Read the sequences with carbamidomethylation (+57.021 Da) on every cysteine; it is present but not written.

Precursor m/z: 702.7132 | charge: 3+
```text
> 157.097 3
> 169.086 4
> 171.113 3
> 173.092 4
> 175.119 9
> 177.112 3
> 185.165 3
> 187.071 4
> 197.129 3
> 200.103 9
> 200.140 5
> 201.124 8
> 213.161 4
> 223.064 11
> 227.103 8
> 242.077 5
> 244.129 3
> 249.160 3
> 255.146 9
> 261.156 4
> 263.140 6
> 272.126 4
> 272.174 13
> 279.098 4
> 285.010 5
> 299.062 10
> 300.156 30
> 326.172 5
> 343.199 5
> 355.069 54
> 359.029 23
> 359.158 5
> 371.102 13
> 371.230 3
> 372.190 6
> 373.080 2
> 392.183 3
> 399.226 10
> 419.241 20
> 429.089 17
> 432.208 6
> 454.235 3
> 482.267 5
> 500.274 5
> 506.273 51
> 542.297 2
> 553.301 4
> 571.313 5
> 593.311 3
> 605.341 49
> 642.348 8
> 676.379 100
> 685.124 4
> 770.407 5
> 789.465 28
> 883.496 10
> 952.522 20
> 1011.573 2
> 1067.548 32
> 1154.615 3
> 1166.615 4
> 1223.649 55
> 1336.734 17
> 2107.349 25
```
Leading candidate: ADIVTAAQIGVDYLAVSFPR
Posterior probability: 0.99
Mods: none | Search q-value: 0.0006 | Order not fixed by the main ion series: A1-D2
Marked peaks: 157.10 is internal-GV | 171.11 is internal-IG | 173.09 is internal-TA | 175.12 is y1 | 185.17 is internal-IV-CO | 187.07 is b2 | 200.10 is internal-AQ | 201.12 is internal-VT | 213.16 is internal-IV | 244.13 is internal-TAA | 255.15 is y2-NH3 | 272.13 is internal-GVD | 272.17 is y2 | 279.10 is internal-DY | 300.16 is b3 | 343.20 is internal-VTAA | 371.23 is a4 | 372.19 is internal-TAAQ | 392.18 is internal-DYL | 399.23 is b4 | 419.24 is y3 | 482.27 is b5-H2O | 500.27 is b5 | 506.27 is y4 | 553.30 is b6-H2O | 571.31 is b6 | 605.34 is y5 | 642.35 is b7 | 676.38 is y6 | 770.41 is b8 | 789.47 is y7 | 883.50 is b9 | 952.52 is y8 | 1067.55 is y9 | 1154.62 is b12 | 1166.62 is y10 | 1223.65 is y11 | 1336.73 is y12

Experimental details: Organism: Enterobacter cloacae. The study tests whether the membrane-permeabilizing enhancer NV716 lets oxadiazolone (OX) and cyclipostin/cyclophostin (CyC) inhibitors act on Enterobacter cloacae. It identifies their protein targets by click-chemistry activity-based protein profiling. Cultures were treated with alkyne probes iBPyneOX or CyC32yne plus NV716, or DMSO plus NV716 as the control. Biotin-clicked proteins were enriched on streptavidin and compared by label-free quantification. Sample details: strain: ATCC 23355; material: cell lysate; extract: streptavidin enrichment of click-labelled proteins. Digestion enzyme: trypsin. Measurements were performed with Q Exactive Plus as the instrument. Where isotope peaks gave a fragment's charge, it was converted to its singly charged m/z.